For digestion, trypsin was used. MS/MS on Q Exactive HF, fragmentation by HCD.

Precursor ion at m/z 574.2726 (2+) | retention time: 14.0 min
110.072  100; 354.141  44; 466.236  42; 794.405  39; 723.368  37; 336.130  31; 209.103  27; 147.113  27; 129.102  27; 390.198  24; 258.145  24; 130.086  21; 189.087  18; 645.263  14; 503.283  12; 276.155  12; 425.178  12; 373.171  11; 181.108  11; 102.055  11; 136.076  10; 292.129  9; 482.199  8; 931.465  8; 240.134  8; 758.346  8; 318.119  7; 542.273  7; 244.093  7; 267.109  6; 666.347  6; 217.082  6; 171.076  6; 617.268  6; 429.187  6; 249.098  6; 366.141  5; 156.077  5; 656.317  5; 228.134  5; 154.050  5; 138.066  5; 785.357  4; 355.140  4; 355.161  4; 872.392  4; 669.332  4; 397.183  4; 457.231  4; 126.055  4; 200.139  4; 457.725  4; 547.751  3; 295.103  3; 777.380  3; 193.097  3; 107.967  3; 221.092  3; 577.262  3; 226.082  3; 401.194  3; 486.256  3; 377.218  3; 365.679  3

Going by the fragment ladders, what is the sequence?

The precursor at m/z 574.2726 with charge 2+ has a neutral mass of 1146.531 Da.

y series, read from the C-terminus, starting from water plus a proton (19.018):
y1 147.113: +128.095 = K
y2 276.155: +129.042 = E
y3 390.198: +114.043 = N
y4 503.283: +113.085 = L/I
y5 666.347: +163.064 = Y
y6 723.368: +57.021 = G
y7 794.405: +71.037 = A
y8 931.465: +137.060 = H
Between the last y ion and the whole peptide (MH+): 216.07 = possibly D + T, or E + S

b ladder, starting at 1.007 for a proton, read from the N-terminus:
b2 217.082: +216.075 = possibly D + T, or E + S
b3 354.141: +137.059 = H
b4 425.178: +71.037 = A
b5 482.199: +57.021 = G
b6 645.263: +163.064 = Y
b7 758.346: +113.083 = L/I
b8 872.392: +114.046 = N
Remaining mass between the last b ion and MH+ - H2O: 257.14 = possibly A + W, or E + K, or R + T

Combined: (216.075 Da)HAGYLNEK. These steps give only the mass of each gap. I and L are not distinguished.

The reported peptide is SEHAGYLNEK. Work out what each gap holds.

- SE: calculated 216.075, observed 216.075
Its calculated mass is 1146.531 Da, and the precursor gives 1146.531.

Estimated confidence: 99%
Fragment assignments:
102.055 → E immonium
110.072 → H immonium
129.102 → y1-18
130.086 → y1-17
136.076 → Y immonium
147.113 → y1
181.108 → internal-HA-28
189.087 → a2
193.097 → internal-GY-28
200.139 → internal-LN-28
209.103 → internal-HA
217.082 → b2
221.092 → internal-GY
226.082 → internal-NE-18
228.134 → internal-LN
244.093 → internal-NE
249.098 → internal-EH-18
258.145 → y2-18
267.109 → internal-EH
276.155 → y2
292.129 → internal-AGY
336.130 → b3-18
354.141 → b3
373.171 → y3-17
390.198 → y3
397.183 → a4
425.178 → b4
429.187 → internal-HAGY
457.231 → y8-18^2
457.725 → y8-17^2
466.236 → y8^2
482.199 → b5
486.256 → y4-17
503.283 → y4
617.268 → a6
645.263 → b6
666.347 → y5
723.368 → y6
758.346 → b7
777.380 → y7-17
794.405 → y7
872.392 → b8
931.465 → y8